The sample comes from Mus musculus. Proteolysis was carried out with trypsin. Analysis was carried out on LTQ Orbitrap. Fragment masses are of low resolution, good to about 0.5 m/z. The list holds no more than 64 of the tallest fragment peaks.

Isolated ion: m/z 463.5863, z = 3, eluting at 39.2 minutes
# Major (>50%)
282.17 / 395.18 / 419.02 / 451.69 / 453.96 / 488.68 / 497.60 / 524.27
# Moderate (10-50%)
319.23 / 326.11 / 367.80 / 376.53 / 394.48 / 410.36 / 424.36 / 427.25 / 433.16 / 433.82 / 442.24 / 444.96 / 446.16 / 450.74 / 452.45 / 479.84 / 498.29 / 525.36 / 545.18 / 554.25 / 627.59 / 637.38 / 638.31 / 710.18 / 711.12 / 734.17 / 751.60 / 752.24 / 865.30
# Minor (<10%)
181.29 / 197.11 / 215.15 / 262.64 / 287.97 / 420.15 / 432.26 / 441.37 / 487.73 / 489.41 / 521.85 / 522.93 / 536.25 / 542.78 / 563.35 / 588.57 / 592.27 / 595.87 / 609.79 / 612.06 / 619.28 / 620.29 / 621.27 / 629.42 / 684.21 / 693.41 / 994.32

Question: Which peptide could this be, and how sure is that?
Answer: K(+6)GESQTDIEITR(+6)
Assignment confidence: secure, 99%

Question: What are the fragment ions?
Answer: 524.27 is y4; 395.18 is y3; 497.60 is b9++; 488.68 is b9-H2O++; 282.17 is y2; 752.24 is b7 or y6; 367.80 is b7-H2O++ or y6-H2O++; 433.16 is b8++; 637.38 is y5; 376.53 is b7++ or y6++; 424.36 is b8-H2O++; 319.23 is b6++ or y5++; 865.30 is b8; 525.36 is y4 isotope; 545.18 is b10-H2O++; 554.25 is b10++; 427.25 is y7++; 638.31 is y5 isotope; 536.25 is b5; 595.87 is b11-H2O++; 994.32 is b9; 262.64 is y4++

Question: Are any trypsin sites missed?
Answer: There are none.